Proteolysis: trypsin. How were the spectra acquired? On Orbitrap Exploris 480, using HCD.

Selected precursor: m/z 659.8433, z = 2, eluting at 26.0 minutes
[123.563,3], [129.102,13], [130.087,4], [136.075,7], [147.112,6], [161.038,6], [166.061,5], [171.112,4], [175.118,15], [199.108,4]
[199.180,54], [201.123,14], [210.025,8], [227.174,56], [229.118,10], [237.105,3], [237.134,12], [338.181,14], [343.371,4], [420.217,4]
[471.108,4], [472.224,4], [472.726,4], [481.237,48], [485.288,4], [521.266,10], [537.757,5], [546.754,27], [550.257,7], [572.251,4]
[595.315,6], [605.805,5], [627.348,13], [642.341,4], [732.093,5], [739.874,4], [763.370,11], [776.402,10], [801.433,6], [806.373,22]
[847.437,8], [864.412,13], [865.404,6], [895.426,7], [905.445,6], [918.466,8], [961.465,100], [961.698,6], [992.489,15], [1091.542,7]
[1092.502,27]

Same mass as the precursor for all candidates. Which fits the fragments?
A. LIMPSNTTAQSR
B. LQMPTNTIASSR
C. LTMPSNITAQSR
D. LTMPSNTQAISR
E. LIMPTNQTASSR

Option E, LIMPTNQTASSR. Count of matched b and y ions: 7 for A, 2 for B, 1 for C, 1 for D and 10 for E.

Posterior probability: 0.99
Peak assignments: internal-PT-CO at 171.112, y1 at 175.118, internal-PT at 199.108, a2 at 199.180, b2 at 227.174, y4 at 420.217, y9-NH3++ at 472.726, y9++ at 481.237, y5 at 521.266, y10-H2O++ at 537.757, y10++ at 546.754, y7 at 763.370, y8 at 864.412, y9 at 961.465, y10 at 1092.502